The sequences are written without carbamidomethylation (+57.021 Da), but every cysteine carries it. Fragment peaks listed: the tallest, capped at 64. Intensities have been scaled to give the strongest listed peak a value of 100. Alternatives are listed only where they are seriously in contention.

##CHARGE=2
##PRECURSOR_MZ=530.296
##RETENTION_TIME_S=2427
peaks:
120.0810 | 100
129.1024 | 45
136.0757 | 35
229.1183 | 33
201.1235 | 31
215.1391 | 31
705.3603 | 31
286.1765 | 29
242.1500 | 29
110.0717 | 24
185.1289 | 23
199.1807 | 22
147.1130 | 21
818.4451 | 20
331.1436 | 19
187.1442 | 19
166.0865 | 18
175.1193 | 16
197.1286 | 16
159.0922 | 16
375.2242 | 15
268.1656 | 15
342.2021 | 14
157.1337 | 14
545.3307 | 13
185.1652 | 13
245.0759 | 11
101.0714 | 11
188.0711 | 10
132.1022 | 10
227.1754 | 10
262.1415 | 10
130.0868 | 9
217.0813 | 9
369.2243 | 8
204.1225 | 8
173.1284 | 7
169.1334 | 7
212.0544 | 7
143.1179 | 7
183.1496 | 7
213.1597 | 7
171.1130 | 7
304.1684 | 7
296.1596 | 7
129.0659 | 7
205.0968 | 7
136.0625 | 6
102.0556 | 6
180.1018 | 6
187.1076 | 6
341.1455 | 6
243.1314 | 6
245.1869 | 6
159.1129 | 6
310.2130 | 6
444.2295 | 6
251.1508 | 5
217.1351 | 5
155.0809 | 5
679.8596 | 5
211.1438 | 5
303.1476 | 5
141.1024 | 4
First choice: GALLCGILDK [almost certain]
Intensity explained: 23%
Bond coverage: 7 of 9
Species: Saccharomyces cerevisiae
Precursor neutral mass: 1058.577 Da
Stretches of unproven order: G1-A2, G6-I7
Peaks accounted for: 101.0714: a2; 129.0659: b2; 129.1024: y1-H2O; 130.0868: y1-NH3; 147.1130: y1; 242.1500: b3; 262.1415: y2; 375.2242: y3; 545.3307: y5; 705.3603: y6; 818.4451: y7

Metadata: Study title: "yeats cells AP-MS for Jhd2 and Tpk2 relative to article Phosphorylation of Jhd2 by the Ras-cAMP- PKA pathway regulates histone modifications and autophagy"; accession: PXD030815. Biological source: Saccharomyces cerevisiae. Sample details: material: affinity-purified protein complexes from cell lysate; medium: YPD rich medium; time: grown to OD600 1.0; extract: anti-FLAG or IgG bead affinity purification, on-bead trypsin digest. Protein digestion was performed with trypsin. Acquisition: HCD on Q Exactive HF.